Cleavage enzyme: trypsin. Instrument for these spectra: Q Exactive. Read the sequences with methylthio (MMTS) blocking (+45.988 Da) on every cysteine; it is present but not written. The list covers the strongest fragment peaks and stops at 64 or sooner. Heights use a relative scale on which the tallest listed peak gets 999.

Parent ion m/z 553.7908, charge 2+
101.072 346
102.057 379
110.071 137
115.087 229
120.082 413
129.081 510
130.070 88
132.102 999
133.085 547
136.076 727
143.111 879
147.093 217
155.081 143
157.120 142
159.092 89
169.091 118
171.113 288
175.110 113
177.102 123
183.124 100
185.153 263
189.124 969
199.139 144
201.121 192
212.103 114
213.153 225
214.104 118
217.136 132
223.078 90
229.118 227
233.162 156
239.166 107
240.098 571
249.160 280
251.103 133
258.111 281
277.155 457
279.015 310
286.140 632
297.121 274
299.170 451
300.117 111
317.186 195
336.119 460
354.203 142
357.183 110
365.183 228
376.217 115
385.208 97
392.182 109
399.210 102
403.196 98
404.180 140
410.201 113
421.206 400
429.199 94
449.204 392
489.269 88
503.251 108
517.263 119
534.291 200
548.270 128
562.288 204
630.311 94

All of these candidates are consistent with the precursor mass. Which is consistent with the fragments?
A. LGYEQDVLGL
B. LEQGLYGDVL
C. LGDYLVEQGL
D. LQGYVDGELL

(C)

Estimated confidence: secure, 99%
Fragment annotation: y1 = 132.102; y2 = 189.124; y3 = 317.186; b2 = 171.113; b3 = 286.140; b4 = 449.204; b5 = 562.288; y3-H2O = 299.170; y4-NH3 = 429.199; a4 = 421.206; a5 = 534.291; int. GDY = 336.119; int. DYL = 392.182; immonium Q = 101.072; immonium Y = 136.076